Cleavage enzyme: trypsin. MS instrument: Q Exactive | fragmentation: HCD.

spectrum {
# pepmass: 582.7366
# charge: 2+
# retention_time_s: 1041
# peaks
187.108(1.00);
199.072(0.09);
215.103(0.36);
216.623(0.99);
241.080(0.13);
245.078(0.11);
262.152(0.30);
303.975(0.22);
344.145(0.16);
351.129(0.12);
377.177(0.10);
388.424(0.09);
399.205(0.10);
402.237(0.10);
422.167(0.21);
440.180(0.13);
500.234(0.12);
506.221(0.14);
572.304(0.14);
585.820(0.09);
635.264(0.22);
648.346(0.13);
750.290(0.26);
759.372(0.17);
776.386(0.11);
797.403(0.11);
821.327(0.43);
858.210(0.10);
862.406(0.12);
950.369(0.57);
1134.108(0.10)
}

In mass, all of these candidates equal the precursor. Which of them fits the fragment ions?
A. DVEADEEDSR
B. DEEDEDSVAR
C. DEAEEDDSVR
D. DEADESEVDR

Answer: A
Count the b and y ions that match: 9 for A, 1 for B, 1 for C and 1 for D.

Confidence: 99%
Identified fragments: 187.108 a2+ | 215.103 b2+ | 245.078 internal DE | 262.152 y2+ | 344.145 b3+ | 377.177 y3+ | 506.221 y4+ | 635.264 y5+ | 750.290 y6+ | 821.327 y7+ | 950.369 y8+